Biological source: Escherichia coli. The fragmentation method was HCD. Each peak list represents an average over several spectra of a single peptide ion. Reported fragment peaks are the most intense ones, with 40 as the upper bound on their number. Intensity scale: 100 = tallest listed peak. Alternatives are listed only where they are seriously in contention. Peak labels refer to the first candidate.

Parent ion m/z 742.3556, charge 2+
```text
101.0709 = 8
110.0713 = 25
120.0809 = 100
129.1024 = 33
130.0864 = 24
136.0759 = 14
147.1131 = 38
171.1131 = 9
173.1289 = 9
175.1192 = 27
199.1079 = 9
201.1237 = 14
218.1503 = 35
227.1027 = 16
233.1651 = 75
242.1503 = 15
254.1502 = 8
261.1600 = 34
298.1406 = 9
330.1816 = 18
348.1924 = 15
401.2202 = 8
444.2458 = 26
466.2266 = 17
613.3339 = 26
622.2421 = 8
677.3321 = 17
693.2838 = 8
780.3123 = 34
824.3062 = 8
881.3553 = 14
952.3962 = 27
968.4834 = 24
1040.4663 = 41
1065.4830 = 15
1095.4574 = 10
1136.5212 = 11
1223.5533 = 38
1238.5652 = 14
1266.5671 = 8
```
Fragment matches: 147.1131 y1, 218.1503 y2, 444.2458 y4, 881.3553 y8, 952.3962 y9, 1065.4830 y10, 1136.5212 y11, 1223.5533 y12, 261.1600 b2, 348.1924 b3, 1040.4663 b10, 1266.5671 b12, 129.1024 y1-H2O, 130.0864 y1-NH3, 201.1237 y2-NH3, 330.1816 b3-H2O, 401.2202 b4-H2O, 233.1651 a2, 1238.5652 a12, 199.1079 PE-CO internal, 227.1027 PE internal, 242.1503 LAG internal, 298.1406 PEA internal, 120.0809 immonium F
ID: FLSALAGENDPEAK with a sodium ion in place of a proton (+21.982 Da) (unlocalised) - 0.99
From protein: GMP synthase [glutamine-hydrolyzing] (guaA, P04079)
Taxon: Escherichia coli